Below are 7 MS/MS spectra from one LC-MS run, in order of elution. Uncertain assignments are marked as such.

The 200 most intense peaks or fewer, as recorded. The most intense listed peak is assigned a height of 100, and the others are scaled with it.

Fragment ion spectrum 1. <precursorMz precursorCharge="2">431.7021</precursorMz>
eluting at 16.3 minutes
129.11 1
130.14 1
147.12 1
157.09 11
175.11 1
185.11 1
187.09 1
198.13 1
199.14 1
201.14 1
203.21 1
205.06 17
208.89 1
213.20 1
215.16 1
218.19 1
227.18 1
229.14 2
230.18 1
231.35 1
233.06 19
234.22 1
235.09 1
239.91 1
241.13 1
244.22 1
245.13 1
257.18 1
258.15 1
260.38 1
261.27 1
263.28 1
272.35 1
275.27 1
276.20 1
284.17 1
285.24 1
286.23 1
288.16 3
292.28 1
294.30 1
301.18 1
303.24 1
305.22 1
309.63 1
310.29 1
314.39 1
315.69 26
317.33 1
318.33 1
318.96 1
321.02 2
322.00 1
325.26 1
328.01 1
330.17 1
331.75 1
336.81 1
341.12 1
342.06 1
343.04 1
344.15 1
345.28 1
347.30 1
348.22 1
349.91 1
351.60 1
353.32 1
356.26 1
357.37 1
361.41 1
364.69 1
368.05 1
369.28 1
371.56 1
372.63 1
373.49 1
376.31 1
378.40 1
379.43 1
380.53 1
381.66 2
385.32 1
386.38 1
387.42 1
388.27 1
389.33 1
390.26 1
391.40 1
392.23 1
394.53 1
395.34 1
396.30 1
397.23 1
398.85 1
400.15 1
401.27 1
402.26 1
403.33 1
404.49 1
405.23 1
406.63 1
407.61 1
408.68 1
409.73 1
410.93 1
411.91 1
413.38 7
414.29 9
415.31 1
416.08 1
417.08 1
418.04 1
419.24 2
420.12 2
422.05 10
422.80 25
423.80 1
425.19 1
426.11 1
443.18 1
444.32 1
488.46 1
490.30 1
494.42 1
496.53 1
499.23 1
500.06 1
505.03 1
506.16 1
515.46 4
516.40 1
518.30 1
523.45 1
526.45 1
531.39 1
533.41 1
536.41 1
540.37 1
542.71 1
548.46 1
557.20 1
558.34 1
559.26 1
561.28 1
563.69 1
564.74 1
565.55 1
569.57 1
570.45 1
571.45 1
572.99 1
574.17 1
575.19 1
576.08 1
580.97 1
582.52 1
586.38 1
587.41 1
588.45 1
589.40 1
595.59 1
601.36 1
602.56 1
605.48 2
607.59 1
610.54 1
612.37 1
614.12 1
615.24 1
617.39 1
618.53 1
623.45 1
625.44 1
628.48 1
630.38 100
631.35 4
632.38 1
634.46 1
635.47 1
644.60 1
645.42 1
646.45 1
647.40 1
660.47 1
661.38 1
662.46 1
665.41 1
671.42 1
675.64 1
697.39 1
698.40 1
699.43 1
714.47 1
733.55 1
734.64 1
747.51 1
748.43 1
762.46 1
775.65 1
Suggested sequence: TMPADEAK
Certainty: speculative
Observed mass: 861.390 Da
What each peak is:
* 630.38 = y6
* 315.69 = y6++
* 422.80 = p-H2O++
* 233.06 = b2
* 205.06 = a2
* 631.35 = y6 iso1
* 515.46 = y5-H2O
* 381.66 = y7++
* 516.40 = y5-H2O iso1

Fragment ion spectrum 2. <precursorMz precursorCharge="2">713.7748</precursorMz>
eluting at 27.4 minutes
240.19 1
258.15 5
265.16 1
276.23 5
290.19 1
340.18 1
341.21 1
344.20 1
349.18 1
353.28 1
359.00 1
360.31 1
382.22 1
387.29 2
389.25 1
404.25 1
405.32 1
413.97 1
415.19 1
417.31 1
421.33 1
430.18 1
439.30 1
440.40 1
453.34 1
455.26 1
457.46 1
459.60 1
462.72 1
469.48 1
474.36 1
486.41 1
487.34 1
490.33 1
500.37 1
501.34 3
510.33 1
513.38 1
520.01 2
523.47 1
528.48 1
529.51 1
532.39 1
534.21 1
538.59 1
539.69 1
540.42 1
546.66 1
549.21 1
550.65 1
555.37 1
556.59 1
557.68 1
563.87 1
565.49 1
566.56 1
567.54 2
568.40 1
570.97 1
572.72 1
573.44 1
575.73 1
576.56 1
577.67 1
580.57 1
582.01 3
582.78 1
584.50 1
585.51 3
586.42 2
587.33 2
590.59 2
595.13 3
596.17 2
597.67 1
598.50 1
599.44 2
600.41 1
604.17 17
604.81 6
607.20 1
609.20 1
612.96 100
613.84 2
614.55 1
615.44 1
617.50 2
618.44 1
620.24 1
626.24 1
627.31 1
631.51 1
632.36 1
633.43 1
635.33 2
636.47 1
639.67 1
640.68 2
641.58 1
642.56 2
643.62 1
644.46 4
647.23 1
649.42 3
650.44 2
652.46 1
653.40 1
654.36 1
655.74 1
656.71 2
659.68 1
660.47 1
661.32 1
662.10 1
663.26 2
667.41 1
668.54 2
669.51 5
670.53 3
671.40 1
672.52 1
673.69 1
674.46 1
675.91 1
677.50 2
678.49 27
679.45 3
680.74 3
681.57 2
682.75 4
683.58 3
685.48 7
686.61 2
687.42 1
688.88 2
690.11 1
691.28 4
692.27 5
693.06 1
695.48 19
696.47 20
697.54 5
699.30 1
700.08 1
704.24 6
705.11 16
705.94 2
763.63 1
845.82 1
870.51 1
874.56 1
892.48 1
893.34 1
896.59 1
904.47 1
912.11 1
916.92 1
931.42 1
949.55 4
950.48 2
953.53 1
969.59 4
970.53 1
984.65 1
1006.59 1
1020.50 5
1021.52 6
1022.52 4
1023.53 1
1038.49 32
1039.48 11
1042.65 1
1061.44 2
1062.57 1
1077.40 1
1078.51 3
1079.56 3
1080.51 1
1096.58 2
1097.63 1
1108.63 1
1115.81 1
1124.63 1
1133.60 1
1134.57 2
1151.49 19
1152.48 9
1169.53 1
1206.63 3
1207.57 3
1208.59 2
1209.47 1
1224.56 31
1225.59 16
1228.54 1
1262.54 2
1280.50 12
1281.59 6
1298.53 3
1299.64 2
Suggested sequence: unknown
Observed mass: 1425.535 Da

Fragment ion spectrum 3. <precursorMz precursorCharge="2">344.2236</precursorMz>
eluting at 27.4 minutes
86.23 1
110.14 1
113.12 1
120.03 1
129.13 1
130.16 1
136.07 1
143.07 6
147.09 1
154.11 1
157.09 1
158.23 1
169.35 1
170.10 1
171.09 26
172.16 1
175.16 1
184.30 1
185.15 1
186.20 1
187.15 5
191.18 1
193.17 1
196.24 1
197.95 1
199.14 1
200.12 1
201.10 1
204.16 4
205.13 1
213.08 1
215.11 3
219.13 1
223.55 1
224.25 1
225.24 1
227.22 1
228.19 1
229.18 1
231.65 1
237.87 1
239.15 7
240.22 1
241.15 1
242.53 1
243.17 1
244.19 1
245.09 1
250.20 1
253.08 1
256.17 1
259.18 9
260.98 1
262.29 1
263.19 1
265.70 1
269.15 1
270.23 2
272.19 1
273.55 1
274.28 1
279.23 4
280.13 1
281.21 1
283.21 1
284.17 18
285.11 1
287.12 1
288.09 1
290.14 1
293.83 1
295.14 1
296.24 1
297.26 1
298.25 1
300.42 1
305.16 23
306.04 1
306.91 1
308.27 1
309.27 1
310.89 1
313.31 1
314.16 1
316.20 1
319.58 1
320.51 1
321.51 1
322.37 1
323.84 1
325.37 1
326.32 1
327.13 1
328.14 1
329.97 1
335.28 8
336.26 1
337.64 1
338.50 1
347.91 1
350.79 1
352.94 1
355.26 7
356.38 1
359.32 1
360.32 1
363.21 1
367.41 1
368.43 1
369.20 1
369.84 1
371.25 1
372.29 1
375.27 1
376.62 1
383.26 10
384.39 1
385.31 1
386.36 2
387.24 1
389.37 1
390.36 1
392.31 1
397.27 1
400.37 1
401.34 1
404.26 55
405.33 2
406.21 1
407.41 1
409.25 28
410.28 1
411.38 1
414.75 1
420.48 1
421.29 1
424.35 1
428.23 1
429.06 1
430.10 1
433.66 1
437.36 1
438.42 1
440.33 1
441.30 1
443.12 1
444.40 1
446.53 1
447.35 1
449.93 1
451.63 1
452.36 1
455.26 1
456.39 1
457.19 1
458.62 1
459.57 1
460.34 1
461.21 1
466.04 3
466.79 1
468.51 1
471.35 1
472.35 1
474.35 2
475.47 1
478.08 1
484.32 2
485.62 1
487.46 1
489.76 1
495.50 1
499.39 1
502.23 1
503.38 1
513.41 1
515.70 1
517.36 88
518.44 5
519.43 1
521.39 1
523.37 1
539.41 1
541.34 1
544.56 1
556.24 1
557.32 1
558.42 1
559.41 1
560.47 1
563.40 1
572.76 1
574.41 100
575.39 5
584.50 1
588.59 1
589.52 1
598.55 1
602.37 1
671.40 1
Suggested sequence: LGLVTGK
Certainty: firm
Elemental formula: C31H58N8O9 | Species: Butyrivibrio fibrisolvens | Observed mass: 686.433 Da
What each peak is:
* 574.41 = y6
* 517.36 = y5
* 404.26 = y4
* 171.09 = b2
* 305.16 = y3
* 284.17 = b3
* 383.26 = b4
* 259.18 = y5++
* 335.28 = p-H2O++
* 355.26 = a4
* 143.07 = a2
* 575.39 = y6 iso1
* 187.15 = y2-NH3
* 518.44 = y5 iso1
* 204.16 = y2
* 405.33 = y4 iso1
* 484.32 = b5
* 384.39 = b4 iso1

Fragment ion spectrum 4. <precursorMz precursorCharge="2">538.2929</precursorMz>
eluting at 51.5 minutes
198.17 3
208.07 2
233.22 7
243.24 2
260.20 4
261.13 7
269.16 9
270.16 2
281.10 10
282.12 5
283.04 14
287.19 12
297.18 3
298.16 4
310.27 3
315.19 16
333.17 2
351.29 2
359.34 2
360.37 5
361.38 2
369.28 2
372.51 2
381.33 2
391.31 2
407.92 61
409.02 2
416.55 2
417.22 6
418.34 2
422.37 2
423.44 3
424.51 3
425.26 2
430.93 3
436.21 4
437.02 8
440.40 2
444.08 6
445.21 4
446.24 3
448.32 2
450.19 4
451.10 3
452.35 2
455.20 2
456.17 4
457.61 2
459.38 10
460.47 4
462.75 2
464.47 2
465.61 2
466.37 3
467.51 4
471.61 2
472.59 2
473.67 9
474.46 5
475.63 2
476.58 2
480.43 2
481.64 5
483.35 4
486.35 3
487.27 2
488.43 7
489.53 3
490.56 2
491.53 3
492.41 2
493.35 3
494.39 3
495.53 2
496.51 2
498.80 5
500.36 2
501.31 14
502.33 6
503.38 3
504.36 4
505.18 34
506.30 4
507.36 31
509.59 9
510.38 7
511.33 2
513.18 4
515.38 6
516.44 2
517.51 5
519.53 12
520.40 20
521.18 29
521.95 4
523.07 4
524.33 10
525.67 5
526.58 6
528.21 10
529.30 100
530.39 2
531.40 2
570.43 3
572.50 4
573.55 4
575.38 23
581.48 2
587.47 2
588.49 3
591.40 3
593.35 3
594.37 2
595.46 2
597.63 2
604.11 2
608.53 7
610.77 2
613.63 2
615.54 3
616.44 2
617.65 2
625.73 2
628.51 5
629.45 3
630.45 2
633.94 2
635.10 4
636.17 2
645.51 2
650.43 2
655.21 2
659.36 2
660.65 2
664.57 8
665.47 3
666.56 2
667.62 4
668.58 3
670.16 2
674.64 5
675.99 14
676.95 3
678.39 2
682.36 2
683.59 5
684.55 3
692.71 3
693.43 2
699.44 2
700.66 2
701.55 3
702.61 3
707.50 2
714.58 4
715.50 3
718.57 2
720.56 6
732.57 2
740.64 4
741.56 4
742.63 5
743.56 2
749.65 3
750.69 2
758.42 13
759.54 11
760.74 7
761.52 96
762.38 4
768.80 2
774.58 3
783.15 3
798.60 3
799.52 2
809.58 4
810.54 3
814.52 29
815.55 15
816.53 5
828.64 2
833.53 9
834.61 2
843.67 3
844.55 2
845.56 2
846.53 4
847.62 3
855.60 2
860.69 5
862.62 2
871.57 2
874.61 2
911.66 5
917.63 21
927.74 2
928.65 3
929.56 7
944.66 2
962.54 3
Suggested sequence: GTGVWSEVLK
Certainty: good
Elemental formula: C49H78N12O15 | Species: Butyrivibrio fibrisolvens | Observed mass: 1074.571 Da
What each peak is:
* 529.30 = p-H2O++
* 761.52 = y6
* 575.38 = y5
* 917.63 = y8
* 315.19 = b4
* 501.31 = b5
* 287.19 = a4
* 459.38 = y8++
* 929.56 = b9
* 488.43 = y4
* 502.33 = b5 iso1
* 762.38 = y6 iso1
* 260.20 = y2
* 198.17 = b3-H2O
* 297.18 = b4-H2O

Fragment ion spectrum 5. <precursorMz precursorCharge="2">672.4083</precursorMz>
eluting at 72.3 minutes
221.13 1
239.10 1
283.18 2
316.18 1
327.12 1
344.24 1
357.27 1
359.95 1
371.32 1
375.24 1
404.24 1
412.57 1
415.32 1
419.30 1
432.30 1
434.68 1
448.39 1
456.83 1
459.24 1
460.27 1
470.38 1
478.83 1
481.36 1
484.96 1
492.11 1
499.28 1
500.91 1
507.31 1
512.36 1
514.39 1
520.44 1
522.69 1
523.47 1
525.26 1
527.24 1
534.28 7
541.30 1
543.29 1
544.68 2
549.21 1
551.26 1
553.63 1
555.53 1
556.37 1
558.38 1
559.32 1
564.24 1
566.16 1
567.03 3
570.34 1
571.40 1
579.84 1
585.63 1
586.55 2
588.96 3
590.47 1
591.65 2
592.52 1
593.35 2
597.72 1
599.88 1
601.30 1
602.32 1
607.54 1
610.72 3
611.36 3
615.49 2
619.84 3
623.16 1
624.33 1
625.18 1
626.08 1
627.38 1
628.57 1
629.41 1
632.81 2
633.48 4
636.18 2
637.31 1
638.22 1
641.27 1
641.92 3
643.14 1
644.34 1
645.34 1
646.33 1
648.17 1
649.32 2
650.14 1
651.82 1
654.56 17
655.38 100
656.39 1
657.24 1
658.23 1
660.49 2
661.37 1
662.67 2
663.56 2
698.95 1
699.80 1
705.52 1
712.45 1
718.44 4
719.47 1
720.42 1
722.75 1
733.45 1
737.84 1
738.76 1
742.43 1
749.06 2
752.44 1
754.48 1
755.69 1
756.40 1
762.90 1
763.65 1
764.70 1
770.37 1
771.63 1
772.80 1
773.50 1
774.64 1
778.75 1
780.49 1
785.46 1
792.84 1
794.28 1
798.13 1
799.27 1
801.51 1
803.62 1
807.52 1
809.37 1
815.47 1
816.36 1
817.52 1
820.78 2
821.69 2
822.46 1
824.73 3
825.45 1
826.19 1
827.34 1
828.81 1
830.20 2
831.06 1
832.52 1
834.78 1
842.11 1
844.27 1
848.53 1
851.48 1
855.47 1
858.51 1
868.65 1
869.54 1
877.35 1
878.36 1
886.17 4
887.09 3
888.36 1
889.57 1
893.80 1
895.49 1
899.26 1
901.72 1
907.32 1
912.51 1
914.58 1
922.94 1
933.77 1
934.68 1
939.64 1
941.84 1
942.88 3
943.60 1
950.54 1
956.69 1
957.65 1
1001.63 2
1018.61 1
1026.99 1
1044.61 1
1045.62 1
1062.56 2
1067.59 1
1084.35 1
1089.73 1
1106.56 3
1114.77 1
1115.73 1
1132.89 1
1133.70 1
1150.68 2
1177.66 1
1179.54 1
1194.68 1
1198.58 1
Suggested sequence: no reliable match
Observed mass: 1342.802 Da

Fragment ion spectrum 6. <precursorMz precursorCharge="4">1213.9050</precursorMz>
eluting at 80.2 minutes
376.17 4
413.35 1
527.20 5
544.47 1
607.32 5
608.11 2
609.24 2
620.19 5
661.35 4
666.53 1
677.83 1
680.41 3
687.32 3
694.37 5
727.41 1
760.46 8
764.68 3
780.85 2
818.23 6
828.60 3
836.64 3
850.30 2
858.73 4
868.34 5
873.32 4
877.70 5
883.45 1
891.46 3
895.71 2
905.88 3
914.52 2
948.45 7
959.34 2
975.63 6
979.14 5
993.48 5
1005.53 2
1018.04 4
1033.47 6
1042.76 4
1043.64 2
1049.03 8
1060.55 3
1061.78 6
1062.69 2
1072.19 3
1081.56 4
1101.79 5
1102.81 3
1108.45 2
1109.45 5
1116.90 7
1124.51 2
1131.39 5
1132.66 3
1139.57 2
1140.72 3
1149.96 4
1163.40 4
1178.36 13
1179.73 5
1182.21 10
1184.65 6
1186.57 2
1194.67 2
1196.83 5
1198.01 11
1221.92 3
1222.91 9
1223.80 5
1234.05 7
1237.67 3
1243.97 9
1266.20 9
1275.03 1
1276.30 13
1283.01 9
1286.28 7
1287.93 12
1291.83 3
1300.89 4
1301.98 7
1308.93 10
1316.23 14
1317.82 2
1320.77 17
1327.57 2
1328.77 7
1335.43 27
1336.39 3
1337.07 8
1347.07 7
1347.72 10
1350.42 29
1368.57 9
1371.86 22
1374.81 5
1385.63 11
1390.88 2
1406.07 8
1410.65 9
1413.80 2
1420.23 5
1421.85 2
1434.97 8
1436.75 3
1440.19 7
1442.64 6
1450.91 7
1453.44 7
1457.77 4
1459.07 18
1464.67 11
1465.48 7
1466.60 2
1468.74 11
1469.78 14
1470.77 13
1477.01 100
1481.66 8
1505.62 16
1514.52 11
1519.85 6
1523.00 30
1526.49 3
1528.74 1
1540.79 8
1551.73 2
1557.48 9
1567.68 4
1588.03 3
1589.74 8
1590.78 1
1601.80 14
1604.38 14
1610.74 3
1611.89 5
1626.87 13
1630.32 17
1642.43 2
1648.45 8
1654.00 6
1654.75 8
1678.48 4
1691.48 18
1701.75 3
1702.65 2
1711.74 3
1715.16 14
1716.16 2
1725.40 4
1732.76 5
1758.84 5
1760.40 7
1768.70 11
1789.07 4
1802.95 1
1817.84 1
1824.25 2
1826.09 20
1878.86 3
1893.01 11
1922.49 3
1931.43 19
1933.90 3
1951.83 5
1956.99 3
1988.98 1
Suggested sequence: no reliable match
Observed mass: 4851.591 Da

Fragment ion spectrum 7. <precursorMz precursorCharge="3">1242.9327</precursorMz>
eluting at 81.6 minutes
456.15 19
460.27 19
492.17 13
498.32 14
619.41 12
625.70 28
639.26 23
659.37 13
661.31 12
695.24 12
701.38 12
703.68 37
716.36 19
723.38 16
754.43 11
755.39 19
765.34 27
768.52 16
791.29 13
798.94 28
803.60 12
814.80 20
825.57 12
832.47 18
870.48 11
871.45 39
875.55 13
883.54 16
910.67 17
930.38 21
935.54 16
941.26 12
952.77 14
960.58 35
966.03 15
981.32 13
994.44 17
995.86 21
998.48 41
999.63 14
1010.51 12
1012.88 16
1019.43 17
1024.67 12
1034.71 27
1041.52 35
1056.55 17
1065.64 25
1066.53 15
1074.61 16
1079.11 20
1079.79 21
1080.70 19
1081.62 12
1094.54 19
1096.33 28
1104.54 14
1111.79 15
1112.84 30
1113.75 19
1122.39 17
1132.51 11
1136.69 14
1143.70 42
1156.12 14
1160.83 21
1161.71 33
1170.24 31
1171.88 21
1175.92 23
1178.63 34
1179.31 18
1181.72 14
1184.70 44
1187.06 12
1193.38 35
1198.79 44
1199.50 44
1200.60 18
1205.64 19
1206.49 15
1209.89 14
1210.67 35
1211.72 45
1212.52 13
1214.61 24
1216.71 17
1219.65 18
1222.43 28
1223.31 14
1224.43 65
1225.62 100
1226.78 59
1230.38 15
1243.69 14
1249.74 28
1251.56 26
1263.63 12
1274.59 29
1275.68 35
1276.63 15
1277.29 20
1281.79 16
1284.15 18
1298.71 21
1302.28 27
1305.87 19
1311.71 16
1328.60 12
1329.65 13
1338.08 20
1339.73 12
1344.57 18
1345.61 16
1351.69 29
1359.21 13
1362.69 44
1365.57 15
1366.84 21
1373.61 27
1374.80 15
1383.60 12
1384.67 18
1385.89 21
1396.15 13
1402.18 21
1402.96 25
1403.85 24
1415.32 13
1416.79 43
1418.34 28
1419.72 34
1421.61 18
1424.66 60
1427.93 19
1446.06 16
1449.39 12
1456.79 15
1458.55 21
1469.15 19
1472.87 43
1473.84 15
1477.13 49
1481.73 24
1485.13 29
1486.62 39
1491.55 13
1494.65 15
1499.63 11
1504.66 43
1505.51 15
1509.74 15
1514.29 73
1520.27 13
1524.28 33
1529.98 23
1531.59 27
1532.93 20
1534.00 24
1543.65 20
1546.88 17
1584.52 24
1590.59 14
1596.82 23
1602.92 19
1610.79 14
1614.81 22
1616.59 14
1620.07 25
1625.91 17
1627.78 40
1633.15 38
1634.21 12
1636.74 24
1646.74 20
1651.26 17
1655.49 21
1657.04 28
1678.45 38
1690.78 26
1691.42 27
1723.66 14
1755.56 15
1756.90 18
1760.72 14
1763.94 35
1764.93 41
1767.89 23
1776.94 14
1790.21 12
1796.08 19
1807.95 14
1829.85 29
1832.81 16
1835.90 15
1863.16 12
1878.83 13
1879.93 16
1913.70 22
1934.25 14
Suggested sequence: no confident match
Observed mass: 3725.776 Da

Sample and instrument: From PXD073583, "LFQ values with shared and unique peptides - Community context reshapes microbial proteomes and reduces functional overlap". Conditions of this sample: medium: YCFA medium. The digesting enzyme was trypsin. Fragmentation technique: CID. Expect fragment mass errors of up to 0.5 m/z.